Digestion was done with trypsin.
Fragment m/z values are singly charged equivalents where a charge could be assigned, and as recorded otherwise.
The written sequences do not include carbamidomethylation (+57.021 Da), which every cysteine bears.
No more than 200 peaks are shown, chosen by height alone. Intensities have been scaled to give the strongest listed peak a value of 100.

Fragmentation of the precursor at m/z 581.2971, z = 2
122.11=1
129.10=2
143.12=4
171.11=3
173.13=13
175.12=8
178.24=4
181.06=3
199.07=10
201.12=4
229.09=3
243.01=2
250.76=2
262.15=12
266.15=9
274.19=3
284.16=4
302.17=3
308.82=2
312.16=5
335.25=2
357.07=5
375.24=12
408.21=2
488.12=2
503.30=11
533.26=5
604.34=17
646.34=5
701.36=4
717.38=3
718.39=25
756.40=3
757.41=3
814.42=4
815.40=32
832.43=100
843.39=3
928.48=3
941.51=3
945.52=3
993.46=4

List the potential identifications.
#1 [+42.0106]-SSINNTQLSR (prob. 99%)

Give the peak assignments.
int(SI-28) = 173.13, y1 = 175.12, b2-18 = 199.07, int(SI) = 201.12, int(NN) = 229.09, y2 = 262.15, a3 = 302.17, b3-18 = 312.16, y3 = 375.24, y4 = 503.30, y5 = 604.34, y6-17 = 701.36, y6 = 718.39, y7-18 = 814.42, y7-17 = 815.40, y7 = 832.43, y8-17 = 928.48, y8 = 945.52

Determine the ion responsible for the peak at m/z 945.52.
The ion y8 gives the peak at m/z 945.52; it corresponds to the last 8 residues (INNTQLSR), charge 1+.

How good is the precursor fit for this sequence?
Using the theoretical m/z of 581.2966, one obtains an error of +0.9 ppm.